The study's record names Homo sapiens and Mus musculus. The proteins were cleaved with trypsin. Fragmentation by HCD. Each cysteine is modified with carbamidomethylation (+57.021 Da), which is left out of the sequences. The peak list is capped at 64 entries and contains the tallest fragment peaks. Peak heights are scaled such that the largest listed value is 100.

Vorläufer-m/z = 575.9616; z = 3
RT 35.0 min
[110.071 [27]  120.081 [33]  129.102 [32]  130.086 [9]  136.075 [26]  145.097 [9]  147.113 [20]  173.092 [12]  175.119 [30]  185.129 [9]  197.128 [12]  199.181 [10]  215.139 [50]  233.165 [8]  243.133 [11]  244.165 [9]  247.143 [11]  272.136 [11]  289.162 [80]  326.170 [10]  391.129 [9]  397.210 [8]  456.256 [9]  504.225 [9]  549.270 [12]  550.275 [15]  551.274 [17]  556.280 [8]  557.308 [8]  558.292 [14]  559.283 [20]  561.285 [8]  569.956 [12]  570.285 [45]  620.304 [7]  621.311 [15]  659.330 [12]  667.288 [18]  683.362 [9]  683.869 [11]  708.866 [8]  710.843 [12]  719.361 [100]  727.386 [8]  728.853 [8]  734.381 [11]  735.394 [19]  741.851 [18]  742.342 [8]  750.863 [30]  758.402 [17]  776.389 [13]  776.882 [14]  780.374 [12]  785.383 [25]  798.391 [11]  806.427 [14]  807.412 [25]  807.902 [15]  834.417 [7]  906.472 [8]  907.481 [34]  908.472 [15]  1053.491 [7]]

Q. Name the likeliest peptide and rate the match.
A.
1. RMSEYITTALRDNR [99%]

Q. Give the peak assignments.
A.
  719.361 b12(2+)
  289.162 y2
  570.285 parent-NH3(3+)
  175.119 y1
  136.075 imm. Y
  785.383 y13(2+)
  667.288 b5
  776.882 y13-NH3(2+)
  776.389 b13(2+)
  710.843 b12-NH3(2+)
  780.374 b6
  569.956 parent-H2O(3+)
  272.136 y2-NH3
  504.225 b4
  456.256 int. ALRD
  727.386 y6-NH3
  1053.491 b9

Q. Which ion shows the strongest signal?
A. The peak at m/z 719.361 comes from b12(2+), that is, the first 12 residues (RMSEYITTALRD), charge 2+.

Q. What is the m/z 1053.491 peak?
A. That's b9 at m/z 1053.491, in other words the first 9 residues (RMSEYITTA), charge 1+.

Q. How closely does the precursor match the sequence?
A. m/z (calc) = 575.9615; error = +0.1 ppm.

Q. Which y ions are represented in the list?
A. y1, y2 and y13.